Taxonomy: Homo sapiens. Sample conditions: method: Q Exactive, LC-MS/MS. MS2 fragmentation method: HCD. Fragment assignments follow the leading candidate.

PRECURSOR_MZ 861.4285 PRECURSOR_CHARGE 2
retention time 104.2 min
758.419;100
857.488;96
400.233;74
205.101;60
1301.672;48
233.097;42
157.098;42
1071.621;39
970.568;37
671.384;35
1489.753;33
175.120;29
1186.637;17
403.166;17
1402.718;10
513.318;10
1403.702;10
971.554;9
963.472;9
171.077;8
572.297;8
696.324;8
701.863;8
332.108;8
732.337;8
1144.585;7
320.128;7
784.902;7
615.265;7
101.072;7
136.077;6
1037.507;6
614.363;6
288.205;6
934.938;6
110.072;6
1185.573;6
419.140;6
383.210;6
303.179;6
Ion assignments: immonium Q = 101.072, y1 = 175.120, a2 = 205.101, b2 = 233.097, y2 = 303.179, b3 = 320.128, int TN[+0.9840]D = 332.108, y3-NH3 = 383.210, y3 = 400.233, b4-H2O = 403.166, int STN[+0.9840]D = 419.140, y4 = 513.318, y5 = 614.363, y6 = 671.384, y13++ = 701.863, y7 = 758.419, y8 = 857.488, y9 = 970.568, y10 = 1071.621, y11 = 1186.637, y12 = 1301.672, y13 = 1402.718, y14 = 1489.753
Leading candidate: TMSTN[+0.9840]DTIVSGTLPQR
Match probability: 0.99
Runners-up: none found
Mods: deamidation on N5
Molecular formula: C70H120N20O28S
Calculated mass: 1720.8302 Da
From protein: Fatty acid synthase (FASN, P49327)
Position in protein: 2072-2087
Taxon: Homo sapiens
Measured neutral mass: 1720.842 Da